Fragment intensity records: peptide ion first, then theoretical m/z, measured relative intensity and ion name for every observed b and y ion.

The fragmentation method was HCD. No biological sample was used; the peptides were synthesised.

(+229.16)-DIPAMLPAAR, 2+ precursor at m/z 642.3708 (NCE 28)
175.119 280 y1
345.197 599 b1
413.734 30 y8^2+
414.246 120 y4
458.281 819 b2
527.330 30 y5
555.334 30 b3
626.371 100 b4
658.370 40 y6
729.408 60 y7
757.412 210 b5
826.460 999 y8
870.496 370 b6
939.544 270 y9
1038.586 50 b8

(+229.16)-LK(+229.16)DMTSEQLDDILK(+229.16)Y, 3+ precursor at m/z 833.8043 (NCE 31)
182.081 80 y1
343.254 110 b1
350.760 80 b2^2+
408.273 999 b3^2+
473.793 190 b4^2+
524.317 210 b5^2+
539.339 599 y2
567.833 130 b6^2+
618.855 130 y8^2+
632.355 589 b7^2+
652.423 669 y3
696.384 979 b8^2+
752.926 470 b9^2+
765.507 340 y4
810.439 529 b10^2+
867.953 959 b11^2+
880.534 300 y5
924.495 260 b12^2+
981.037 110 b13^2+
995.561 430 y6
1079.079 70 y14^2+
1108.645 190 y7
1236.704 90 y8
1263.702 70 b7

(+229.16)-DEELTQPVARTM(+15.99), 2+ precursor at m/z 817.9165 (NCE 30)
267.101 20 y2
345.197 70 b1
474.240 50 b2
603.282 70 b3
684.870 60 b10^2+
690.360 30 y6
716.366 40 b4
735.393 30 b11^2+
817.414 130 b5
818.419 999 y7
919.467 20 y8
945.473 100 b6
1032.551 10 y9
1141.594 20 b8
1212.631 30 b9

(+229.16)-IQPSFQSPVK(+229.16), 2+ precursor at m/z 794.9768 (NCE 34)
343.254 639 b1
376.276 440 y1
471.313 999 b2
475.344 20 y2
559.824 20 y8^2+
568.366 20 b3
572.397 579 y3
623.853 40 y9^2+
655.398 90 b4
659.429 330 y4
787.488 120 y5
802.466 100 b5
930.525 150 b6
934.556 80 y6
1017.557 190 b7
1021.588 70 y7
1118.641 679 y8
1213.678 90 b9
1246.699 160 y9

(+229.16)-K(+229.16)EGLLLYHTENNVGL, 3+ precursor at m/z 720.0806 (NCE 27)
189.123 333 y2
358.739 166 b2^2+
443.792 166 b4^2+
500.334 333 b5^2+
556.876 666 b6^2+
638.407 999 b7^2+
706.937 999 b8^2+
757.461 333 b9^2+
821.982 500 b10^2+
879.004 166 b11^2+
936.025 500 b12^2+

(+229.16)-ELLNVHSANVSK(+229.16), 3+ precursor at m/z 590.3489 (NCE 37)
359.213 90 b1
376.276 180 y1
463.308 529 y2
468.279 250 b6^2+
472.297 170 b2
486.277 70 y7^2+
511.795 240 b7^2+
547.314 60 b8^2+
562.376 190 y3
585.381 220 b3
604.335 120 b9^2+
653.869 30 b10^2+
676.419 280 y4
697.385 10 b11^2+
699.424 999 b4
747.456 300 y5
798.492 739 b5
834.488 490 y6
935.551 20 b6
971.547 70 y7

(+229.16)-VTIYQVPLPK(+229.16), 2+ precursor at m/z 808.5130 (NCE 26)
329.239 250 b1
473.328 999 y2
543.370 250 b3
683.465 999 y4
834.492 250 b5
933.561 749 b6

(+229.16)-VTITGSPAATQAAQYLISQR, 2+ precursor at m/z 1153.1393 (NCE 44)
175.119 410 y1
303.178 60 y2
329.239 999 b1
390.210 100 y3
430.286 989 b2
503.294 90 y4
543.370 310 b3
616.378 90 y5
644.418 240 b4
701.440 260 b5
779.441 80 y6
788.472 400 b6
907.500 40 y7
956.561 110 b8
978.537 70 y8
1027.599 120 b9
1049.574 70 y9
1128.646 50 b10
1177.632 40 y10
1278.680 50 y11
1327.742 40 b12
1349.717 70 y12
1517.807 120 y14
1661.861 60 y16